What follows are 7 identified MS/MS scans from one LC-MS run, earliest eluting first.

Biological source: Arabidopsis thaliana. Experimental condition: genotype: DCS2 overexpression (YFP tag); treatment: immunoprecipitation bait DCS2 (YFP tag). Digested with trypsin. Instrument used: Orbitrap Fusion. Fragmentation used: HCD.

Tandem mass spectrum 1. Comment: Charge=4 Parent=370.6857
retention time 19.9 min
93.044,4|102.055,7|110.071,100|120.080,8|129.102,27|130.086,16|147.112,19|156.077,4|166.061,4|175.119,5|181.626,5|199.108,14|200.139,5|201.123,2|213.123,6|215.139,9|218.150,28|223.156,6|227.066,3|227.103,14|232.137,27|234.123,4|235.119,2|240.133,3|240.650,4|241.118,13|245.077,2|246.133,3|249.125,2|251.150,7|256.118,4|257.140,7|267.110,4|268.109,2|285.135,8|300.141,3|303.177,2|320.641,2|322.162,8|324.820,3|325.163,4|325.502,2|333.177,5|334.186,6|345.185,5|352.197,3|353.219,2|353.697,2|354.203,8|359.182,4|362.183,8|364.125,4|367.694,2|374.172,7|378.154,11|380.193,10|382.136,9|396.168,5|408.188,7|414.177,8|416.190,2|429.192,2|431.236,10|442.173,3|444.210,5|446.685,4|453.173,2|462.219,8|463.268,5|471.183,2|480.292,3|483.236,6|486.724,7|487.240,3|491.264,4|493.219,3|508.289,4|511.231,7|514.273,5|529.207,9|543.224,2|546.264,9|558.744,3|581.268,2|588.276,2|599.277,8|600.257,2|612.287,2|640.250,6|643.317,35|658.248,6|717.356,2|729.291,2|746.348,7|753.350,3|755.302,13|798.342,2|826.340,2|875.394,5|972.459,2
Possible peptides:
  KELHPEFHEDAK: high
Fragment annotation:
- 102.06: immonium E
- 110.07: immonium H
- 120.08: immonium F
- 129.10: y(1)-H2O
- 130.09: y(1)-NH3
- 147.11: y(1)
- 200.14: y(2)-H2O
- 201.12: y(2)-NH3
- 218.15: y(2)
- 240.13: b(2)-H2O
- 241.12: b(2)-NH3
- 246.13: b(4)-NH3++
- 300.14: y(5)++
- 303.18: b(5)++
- 324.82: y(8)+++
- 333.18: y(3)
- 353.22: b(3)-H2O
- 354.20: b(3)-NH3
- 359.18: b(6)-NH3++
- 362.18: internal ELH-H2O
- 364.13: internal HED-H2O
- 367.69: b(6)++
- 374.17: internal PEF
- 380.19: internal ELH
- 382.14: internal HED
- 396.17: internal EFH-H2O
- 414.18: internal EFH
- 429.19: y(7)-H2O++
- 444.21: y(4)-H2O
- 453.17: internal HEDA
- 462.22: y(4)
- 480.29: a(4)
- 486.72: y(8)++
- 491.26: b(4)-NH3
- 508.29: b(4)
- 511.23: internal HPEF
- 529.21: internal FHED
- 543.22: internal EFHE
- 581.27: y(5)-H2O
- 599.28: y(5)
- 717.36: b(6)-NH3
- 746.35: y(6)
- 755.30: internal PEFHED
- 875.39: y(7)

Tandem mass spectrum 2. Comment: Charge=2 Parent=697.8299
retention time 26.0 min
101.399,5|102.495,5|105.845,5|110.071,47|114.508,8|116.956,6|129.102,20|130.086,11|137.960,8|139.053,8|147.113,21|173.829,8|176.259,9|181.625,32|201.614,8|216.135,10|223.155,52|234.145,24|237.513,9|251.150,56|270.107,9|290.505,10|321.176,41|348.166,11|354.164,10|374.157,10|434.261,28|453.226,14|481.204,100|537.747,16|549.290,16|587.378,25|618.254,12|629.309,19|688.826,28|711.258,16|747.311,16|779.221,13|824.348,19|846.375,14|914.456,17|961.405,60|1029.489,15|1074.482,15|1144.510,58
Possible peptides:
  HLDDHEVDISSK: high
Fragment annotation:
- 110.07: immonium H
- 129.10: y(1)-H2O
- 130.09: y(1)-NH3
- 147.11: y(1)
- 216.14: y(2)-H2O
- 223.16: a(2)
- 234.15: y(2)
- 251.15: b(2)
- 321.18: y(3)
- 348.17: b(3)-H2O
- 374.16: b(6)++
- 434.26: y(4)
- 481.20: b(4)
- 537.75: b(9)++
- 549.29: y(5)
- 629.31: y(11)++
- 688.83: precursor-H2O++
- 747.31: b(6)
- 846.38: b(7)
- 914.46: y(8)
- 961.41: b(8)
- 1029.49: y(9)
- 1074.48: b(9)
- 1144.51: y(10)

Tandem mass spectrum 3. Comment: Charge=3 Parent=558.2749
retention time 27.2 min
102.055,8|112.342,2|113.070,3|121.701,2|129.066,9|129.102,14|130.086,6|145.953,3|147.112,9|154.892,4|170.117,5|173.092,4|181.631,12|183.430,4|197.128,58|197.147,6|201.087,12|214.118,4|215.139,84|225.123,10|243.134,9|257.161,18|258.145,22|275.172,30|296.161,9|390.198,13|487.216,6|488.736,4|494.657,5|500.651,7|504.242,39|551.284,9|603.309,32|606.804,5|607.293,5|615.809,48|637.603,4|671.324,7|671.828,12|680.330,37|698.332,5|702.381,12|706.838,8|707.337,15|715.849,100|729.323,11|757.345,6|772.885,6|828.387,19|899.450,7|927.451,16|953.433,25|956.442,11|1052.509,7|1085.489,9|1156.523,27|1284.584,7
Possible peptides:
  EIAEERENVVNDQK: high
Fragment annotation:
- 102.06: a(1)
- 129.10: y(1)-H2O
- 130.09: y(1)-NH3
- 147.11: y(1)
- 173.09: internal AE-CO
- 201.09: internal AE
- 214.12: internal NV
- 215.14: a(2)
- 225.12: b(2)-H2O
- 243.13: b(2)
- 257.16: y(2)-H2O
- 258.15: y(2)-NH3
- 275.17: y(2)
- 296.16: b(3)-H2O
- 390.20: y(3)
- 487.22: y(4)-NH3
- 504.24: y(4)
- 551.28: y(9)++
- 603.31: y(5)
- 606.80: y(10)-H2O++
- 607.29: y(10)-NH3++
- 615.81: y(10)++
- 671.32: y(11)-H2O++
- 680.33: y(11)++
- 702.38: y(6)
- 706.84: y(12)-H2O++
- 707.34: y(12)-NH3++
- 715.85: y(12)++
- 927.45: y(8)-H2O
- 953.43: b(8)-H2O
- 1052.51: b(9)-H2O

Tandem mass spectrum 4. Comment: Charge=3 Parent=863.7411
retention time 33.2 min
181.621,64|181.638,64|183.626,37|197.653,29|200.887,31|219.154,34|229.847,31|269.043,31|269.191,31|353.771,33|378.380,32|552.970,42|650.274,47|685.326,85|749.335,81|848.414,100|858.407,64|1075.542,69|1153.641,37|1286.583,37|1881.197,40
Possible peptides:
  RGDEQVKEESGANNGGLVVSGDESR: fairly high
Fragment annotation:
- 650.27: y(6)
- 685.33: b(6)
- 749.34: y(7)
- 848.41: y(8)
- 1075.54: y(11)
- 1286.58: b(12)

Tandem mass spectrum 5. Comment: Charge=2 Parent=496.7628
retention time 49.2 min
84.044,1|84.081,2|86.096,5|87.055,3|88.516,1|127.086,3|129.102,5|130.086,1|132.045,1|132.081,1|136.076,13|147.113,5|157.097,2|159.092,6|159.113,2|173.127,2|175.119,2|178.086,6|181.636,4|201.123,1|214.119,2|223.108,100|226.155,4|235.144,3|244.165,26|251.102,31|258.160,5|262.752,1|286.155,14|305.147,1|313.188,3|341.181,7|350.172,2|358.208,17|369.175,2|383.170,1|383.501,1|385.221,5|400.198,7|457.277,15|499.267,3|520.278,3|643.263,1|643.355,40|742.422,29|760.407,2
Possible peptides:
  SYVWVNPK: high
Fragment annotation:
- 84.08: immonium K-NH3
- 87.06: immonium N
- 129.10: y(1)-H2O
- 130.09: y(1)-NH3
- 136.08: immonium Y
- 147.11: y(1)
- 159.09: immonium W
- 214.12: internal VN
- 223.11: a(2)
- 226.16: y(2)-H2O
- 244.17: y(2)
- 251.10: b(2)
- 258.16: internal VW-CO
- 286.16: internal VW
- 341.18: y(3)-NH3
- 350.17: b(3)
- 358.21: y(3)
- 385.22: internal VWV
- 400.20: internal WVN
- 457.28: y(4)
- 499.27: internal VWVN
- 643.36: y(5)
- 742.42: y(6)

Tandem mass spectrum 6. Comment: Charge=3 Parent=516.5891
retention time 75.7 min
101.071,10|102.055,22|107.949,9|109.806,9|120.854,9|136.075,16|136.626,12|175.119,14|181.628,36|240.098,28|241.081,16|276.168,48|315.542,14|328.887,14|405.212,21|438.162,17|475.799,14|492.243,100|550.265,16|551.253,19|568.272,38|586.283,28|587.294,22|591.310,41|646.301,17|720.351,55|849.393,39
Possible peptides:
  QQESLLEEVSETR: high
Fragment annotation:
- 101.07: a(1)
- 102.06: immonium E
- 175.12: y(1)
- 240.10: b(2)-NH3
- 276.17: y(2)
- 405.21: y(3)
- 492.24: y(4)
- 568.27: b(5)-H2O
- 586.28: b(5)
- 591.31: y(5)
- 720.35: y(6)
- 849.39: y(7)

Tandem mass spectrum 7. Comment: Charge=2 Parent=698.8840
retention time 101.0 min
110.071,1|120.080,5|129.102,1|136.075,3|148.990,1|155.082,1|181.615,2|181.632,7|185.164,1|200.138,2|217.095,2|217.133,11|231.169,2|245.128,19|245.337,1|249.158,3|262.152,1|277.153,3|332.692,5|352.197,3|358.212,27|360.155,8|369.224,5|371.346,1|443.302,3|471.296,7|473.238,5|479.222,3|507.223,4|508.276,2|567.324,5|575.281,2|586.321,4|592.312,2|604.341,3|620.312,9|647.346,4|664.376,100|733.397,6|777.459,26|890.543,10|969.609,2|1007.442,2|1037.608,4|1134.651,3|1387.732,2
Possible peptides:
  FDPFLLPPTPPR: high
Fragment annotation:
- 120.08: immonium F
- 217.13: internal PF-CO
- 245.13: internal PF
- 332.69: y(6)++
- 352.20: y(3)-NH3
- 358.21: internal PFL
- 360.16: b(3)
- 369.22: y(3)
- 471.30: internal PFLL
- 473.24: internal DPFL
- 507.22: b(4)
- 567.32: y(5)
- 592.31: a(5)
- 620.31: b(5)
- 647.35: y(6)-NH3
- 664.38: y(6)
- 733.40: b(6)
- 777.46: y(7)
- 890.54: y(8)
- 1037.61: y(9)